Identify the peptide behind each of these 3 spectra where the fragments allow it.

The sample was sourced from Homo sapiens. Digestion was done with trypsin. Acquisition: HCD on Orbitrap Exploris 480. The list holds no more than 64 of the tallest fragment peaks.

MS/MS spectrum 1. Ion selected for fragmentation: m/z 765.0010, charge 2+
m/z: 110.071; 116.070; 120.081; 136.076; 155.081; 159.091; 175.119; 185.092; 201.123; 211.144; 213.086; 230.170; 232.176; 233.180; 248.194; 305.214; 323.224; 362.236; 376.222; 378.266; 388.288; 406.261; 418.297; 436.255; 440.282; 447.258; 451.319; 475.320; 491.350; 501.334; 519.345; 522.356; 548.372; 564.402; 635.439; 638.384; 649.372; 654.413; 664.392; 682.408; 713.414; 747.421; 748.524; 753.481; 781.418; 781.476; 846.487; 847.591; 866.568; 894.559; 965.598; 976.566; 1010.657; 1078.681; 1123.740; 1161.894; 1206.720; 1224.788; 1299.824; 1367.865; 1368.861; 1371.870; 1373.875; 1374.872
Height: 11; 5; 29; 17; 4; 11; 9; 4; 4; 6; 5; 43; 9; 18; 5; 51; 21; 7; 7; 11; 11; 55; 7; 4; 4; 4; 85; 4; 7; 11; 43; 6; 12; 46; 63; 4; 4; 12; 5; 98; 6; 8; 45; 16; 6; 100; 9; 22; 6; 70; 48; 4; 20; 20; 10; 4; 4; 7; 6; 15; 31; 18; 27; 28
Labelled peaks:
451.319,y1
564.402,y2
635.439,y3
748.524,y4
847.591,y5
1010.657,y6
1123.740,y7
406.261,b1
519.345,b2
682.408,b3
781.476,b4
894.559,b5
965.598,b6
1078.681,b7
501.334,b2-H2O
664.392,b3-H2O
378.266,a1
491.350,a2
654.413,a3
753.481,a4
866.568,a5
376.222,IYV internal
447.258,YVIA internal
136.076,Y immonium
305.214,intact tag
Likeliest peptide: (tmtpro)-TIYVIALK(tmtpro), very high
Molecular formula: C61[13C]14H127N11[15N]4O17 | Theoretical neutral mass: 1527.9885 Da | Intensity explained: 67% | Order not fixed by the main ion series: none

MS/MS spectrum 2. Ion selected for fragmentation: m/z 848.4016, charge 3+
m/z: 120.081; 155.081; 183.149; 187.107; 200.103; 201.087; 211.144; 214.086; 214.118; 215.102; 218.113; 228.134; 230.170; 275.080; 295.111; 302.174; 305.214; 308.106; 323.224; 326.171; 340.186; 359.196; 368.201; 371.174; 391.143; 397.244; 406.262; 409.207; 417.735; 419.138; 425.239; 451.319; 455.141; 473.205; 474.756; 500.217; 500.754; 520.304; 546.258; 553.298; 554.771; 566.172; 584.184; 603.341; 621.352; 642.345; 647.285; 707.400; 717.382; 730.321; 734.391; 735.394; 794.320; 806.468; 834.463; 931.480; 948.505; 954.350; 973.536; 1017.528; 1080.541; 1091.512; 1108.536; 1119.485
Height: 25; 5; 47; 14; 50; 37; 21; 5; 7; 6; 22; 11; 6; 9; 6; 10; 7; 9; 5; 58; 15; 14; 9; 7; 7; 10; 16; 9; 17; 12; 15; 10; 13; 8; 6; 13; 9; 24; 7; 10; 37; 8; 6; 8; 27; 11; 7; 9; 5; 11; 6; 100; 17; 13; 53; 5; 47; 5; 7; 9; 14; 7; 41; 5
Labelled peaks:
218.113,y2
642.345,y6
406.262,b1
520.304,b2
621.352,b3
735.394,b4
834.463,b5
948.505,b6
1108.536,b7
200.103,y2-H2O
201.087,y2-NH3
603.341,b3-H2O
717.382,b4-H2O
931.480,b6-NH3
1091.512,b7-NH3
707.400,a4
806.468,a5
1080.541,a7
183.149,PI-CO internal
187.107,DV-CO internal
211.144,PI internal
214.118,NV internal
215.102,DV internal
228.134,VQ internal
275.080,NC(cam) internal
295.111,FM(ox) internal
308.106,C(cam)F internal
326.171,PLD internal
340.186,PIE internal
371.174,C(cam)PI internal
425.239,PLDV internal
455.141,C(cam)FM(ox) internal
473.205,M(ox)PLD internal
500.217,C(cam)PIE internal
553.298,PLDVQ internal
584.184,EC(cam)FM(ox) internal
647.285,PIEC(cam)F internal
794.320,PIEC(cam)FM(ox) internal
120.081,F immonium
305.214,intact tag
Likeliest peptide: (tmtpro)-TNTNVNC(cam)PIEC(cam)FM(ox)PLDVQA, moderate; alternatively (tmtpro)-TNTNVNC(cam)P(ox)IEC(cam)FMPLDVQA, very low

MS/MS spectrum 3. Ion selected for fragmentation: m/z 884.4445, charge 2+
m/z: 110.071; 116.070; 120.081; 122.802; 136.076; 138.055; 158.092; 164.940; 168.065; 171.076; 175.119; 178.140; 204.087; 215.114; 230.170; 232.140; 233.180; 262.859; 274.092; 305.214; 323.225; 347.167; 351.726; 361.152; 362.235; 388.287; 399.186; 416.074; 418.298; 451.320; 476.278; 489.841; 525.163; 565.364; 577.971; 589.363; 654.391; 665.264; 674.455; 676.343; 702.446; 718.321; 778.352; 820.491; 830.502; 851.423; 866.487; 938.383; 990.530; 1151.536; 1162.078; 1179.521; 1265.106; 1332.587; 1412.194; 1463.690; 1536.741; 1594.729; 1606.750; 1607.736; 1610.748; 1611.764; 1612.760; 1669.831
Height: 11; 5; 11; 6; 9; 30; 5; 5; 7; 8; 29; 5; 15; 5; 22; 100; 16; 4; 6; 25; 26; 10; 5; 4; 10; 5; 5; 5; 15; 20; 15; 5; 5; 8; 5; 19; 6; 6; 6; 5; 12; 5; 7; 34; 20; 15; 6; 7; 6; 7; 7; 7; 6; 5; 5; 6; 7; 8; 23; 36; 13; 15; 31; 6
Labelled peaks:
175.119,y1
232.140,y2
347.167,y3
665.264,y6
778.352,y7
938.383,y8
1179.521,y10
362.235,b1
476.278,b2
589.363,b3
702.446,b4
830.502,b5
990.530,b6
1536.741,b11
158.092,y1-NH3
215.114,y2-NH3
674.455,a4
305.214,intact tag
Likeliest peptide: (tmtpro)-GNLLQC(cam)IC(cam)TGN(deam)GR, very high
Molecular formula: C65[13C]7H123N21[15N]2O24S2 | Theoretical neutral mass: 1766.8728 Da | Intensity explained: 37% | Order not fixed by the main ion series: C8-G10